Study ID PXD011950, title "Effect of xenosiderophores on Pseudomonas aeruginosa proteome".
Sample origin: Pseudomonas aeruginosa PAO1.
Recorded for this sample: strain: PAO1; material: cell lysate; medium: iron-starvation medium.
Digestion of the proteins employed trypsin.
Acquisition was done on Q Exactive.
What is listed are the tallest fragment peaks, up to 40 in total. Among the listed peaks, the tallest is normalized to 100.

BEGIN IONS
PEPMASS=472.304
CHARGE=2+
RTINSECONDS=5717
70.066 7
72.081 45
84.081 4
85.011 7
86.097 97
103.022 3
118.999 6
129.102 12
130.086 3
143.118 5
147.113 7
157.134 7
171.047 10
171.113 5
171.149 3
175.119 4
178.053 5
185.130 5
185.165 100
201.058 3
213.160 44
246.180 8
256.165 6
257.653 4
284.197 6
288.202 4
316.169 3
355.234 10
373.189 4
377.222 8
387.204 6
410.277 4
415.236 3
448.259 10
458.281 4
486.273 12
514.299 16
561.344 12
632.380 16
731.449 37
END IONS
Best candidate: LVVALAMVK, probability 0.99
Molecular formula: C44H82N10O10S
Calculated monoisotopic mass: 942.5936 Da
Share of listed intensity explained: 83%
Backbone bonds with an ion: 7 of 8
Species: Pseudomonas aeruginosa
Observed mass: 942.593 Da
Peaks accounted for:
72.08 Imm-V
84.08 Imm-K-NH3
86.10 Imm-L/I
129.10 y1-H2O
130.09 y1-NH3
143.12 VA-CO internal
147.11 y1
157.13 AL-CO internal
171.11 VA internal
185.13 AL internal
185.17 a2
213.16 b2
246.18 y2
256.17 ALA internal
284.20 VAL internal
316.17 LAM internal
355.23 VALA internal
377.22 y3
387.20 ALAM internal
415.24 LAMV internal
448.26 y4
561.34 y5
632.38 y6
731.45 y7